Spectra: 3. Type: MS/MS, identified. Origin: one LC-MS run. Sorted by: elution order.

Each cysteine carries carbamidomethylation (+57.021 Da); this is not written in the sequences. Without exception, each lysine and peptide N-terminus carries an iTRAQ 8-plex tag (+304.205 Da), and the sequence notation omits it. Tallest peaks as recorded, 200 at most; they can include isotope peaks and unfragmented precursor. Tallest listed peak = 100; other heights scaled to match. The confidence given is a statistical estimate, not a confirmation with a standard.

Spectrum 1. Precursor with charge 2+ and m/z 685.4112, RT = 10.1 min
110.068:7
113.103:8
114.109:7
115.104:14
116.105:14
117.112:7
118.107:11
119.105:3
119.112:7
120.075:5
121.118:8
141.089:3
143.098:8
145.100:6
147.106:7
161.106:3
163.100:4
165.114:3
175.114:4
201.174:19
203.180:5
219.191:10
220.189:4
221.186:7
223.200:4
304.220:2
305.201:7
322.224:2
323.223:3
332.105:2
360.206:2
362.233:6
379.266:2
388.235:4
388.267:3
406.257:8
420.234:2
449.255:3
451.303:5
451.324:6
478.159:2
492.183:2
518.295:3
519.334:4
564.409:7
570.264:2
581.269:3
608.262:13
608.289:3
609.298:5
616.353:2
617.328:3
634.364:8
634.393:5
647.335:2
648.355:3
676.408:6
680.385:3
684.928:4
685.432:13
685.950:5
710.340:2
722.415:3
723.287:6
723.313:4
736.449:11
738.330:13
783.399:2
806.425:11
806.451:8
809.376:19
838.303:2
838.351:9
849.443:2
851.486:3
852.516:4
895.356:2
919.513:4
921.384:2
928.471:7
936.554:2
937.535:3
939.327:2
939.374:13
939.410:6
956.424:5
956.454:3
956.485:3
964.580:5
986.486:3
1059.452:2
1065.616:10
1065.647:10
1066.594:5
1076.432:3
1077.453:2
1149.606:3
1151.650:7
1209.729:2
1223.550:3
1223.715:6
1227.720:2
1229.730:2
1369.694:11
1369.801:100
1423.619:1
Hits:
  TIDGDLK [0.90]
Calculated mass: 1368.8074 Da | Error: +0.3 ppm | Explained intensity: 23% | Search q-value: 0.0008 | Observed mass: 1368.808 Da
Fragment matches: 113.103 [reporter ion], 114.109 [reporter ion], 115.104 [reporter ion], 116.105 [reporter ion], 117.112 [reporter ion], 118.107 [reporter ion], 119.105 [reporter ion], 119.112 [reporter ion], 121.118 [reporter ion], 406.257 [b1], 451.324 [y1], 519.334 [b2], 564.409 [y2], 616.353 [b3-H2O], 634.364 [b3], 676.408 [p-H2O^2], 736.449 [y4], 806.425 [b5], 851.486 [y5], 919.513 [b6], 964.580 [y6]

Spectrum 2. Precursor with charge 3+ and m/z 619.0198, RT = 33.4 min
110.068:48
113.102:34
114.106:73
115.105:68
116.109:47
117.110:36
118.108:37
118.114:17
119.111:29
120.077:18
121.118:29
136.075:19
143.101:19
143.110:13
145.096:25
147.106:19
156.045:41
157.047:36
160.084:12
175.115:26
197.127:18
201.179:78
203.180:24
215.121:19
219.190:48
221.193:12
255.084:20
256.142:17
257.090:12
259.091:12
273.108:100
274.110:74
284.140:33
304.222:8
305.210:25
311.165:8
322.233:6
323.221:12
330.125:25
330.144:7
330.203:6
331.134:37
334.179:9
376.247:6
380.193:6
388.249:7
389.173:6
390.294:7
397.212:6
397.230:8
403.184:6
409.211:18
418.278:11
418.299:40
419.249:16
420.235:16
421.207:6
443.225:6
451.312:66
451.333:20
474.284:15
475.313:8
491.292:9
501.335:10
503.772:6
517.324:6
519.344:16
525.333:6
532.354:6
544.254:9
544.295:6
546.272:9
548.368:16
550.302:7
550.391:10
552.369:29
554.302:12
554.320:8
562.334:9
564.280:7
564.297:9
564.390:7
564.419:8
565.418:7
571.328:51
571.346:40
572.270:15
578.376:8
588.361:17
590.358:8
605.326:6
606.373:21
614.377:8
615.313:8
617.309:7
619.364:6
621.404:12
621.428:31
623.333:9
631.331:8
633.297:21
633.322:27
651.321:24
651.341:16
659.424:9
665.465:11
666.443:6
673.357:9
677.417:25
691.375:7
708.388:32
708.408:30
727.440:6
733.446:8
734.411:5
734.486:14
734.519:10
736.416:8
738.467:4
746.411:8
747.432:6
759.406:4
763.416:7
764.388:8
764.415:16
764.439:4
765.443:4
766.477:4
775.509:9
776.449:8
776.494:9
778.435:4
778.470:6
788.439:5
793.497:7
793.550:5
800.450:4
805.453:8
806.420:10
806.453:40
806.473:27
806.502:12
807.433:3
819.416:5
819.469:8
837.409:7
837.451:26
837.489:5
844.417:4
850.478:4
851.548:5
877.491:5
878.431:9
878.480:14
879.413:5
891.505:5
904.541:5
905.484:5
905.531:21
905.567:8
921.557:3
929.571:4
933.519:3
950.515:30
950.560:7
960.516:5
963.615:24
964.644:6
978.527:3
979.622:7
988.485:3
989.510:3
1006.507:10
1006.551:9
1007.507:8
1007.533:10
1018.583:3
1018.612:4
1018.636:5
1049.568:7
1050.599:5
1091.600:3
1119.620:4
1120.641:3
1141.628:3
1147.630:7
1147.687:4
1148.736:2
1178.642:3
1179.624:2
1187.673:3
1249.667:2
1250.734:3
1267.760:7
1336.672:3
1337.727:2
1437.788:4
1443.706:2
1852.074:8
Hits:
  ITSAEVLEHPWIR [0.99]
Calculated mass: 1854.0306 Da | Error: +3.7 ppm | Explained intensity: 29% | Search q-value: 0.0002 | Observed mass: 1854.038 Da
Fragment matches: 113.102 [reporter ion], 114.106 [reporter ion], 115.105 [reporter ion], 116.109 [reporter ion], 117.110 [reporter ion], 118.108 [reporter ion], 118.114 [reporter ion], 119.111 [reporter ion], 121.118 [reporter ion], 175.115 [y1], 305.210 [whole tag], 390.294 [a1], 418.299 [b1], 474.284 [y3], 501.335 [b2-H2O], 519.344 [b2], 554.302 [y4-NH3], 571.328 [y4], 578.376 [a3], 588.361 [b3-H2O], 606.373 [b3], 677.417 [b4], 691.375 [b10^2], 708.388 [y5], 788.439 [b5-H2O], 806.453 [b5], 819.416 [y6-H2O], 837.451 [y6], 905.531 [b6], 950.515 [y7], 1018.612 [b7], 1049.568 [y8], 1147.630 [b8], 1178.642 [y9], 1249.667 [y10]

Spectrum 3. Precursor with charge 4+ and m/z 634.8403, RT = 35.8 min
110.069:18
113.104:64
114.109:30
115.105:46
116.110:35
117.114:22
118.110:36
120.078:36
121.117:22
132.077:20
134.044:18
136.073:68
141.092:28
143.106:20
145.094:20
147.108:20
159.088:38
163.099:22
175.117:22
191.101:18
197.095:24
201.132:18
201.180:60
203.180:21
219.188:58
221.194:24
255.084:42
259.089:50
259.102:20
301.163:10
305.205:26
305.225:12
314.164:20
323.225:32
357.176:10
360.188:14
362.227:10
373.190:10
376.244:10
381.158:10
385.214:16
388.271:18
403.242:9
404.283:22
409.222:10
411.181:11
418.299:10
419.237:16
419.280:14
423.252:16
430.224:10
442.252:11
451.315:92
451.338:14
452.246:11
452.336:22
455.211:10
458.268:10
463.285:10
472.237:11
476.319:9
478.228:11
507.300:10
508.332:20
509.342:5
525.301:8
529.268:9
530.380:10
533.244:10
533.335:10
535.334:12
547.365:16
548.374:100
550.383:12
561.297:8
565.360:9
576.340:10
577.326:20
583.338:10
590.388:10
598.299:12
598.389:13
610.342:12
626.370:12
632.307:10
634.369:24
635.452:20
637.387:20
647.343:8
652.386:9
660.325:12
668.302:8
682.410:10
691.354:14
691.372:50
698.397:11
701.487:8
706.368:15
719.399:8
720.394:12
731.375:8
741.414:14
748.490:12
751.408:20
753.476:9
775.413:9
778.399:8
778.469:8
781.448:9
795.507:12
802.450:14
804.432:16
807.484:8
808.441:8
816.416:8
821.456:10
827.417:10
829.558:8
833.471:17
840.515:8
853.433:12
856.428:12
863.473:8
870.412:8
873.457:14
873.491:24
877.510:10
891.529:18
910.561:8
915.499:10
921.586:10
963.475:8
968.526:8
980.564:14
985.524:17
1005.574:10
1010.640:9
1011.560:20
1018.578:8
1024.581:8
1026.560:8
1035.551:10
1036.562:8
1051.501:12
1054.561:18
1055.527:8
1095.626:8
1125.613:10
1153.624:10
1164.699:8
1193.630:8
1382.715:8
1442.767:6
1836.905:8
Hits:
  GTNNLSYVGGDMFQSIPK [0.90]
Calculated mass: 2535.3253 Da | Error: +2.7 ppm | Explained intensity: 22% | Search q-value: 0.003 | Observed mass: 2535.332 Da
Fragment matches: 113.104 [reporter ion], 114.109 [reporter ion], 115.105 [reporter ion], 116.110 [reporter ion], 117.114 [reporter ion], 118.110 [reporter ion], 121.117 [reporter ion], 451.315 [y1], 463.285 [b2], 548.374 [y2], 577.326 [b3], 691.372 [b4], 748.490 [y4], 1026.560 [a7], 1054.561 [b7], 1153.624 [b8], 1193.630 [b9-NH3]

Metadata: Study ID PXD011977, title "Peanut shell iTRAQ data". The sample was sourced from Arachis hypogaea. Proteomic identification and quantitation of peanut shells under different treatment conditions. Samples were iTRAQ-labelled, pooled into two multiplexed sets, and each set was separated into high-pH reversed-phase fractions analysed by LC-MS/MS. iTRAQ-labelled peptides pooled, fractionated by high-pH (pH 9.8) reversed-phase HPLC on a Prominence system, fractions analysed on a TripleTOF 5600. Experimental condition: run type: fraction series; material: shell; extract: high-pH reversed-phase peptide fraction; itraq channels: mixed treatment conditions. Cleavage enzyme: trypsin. Instrument = TripleTOF 5600.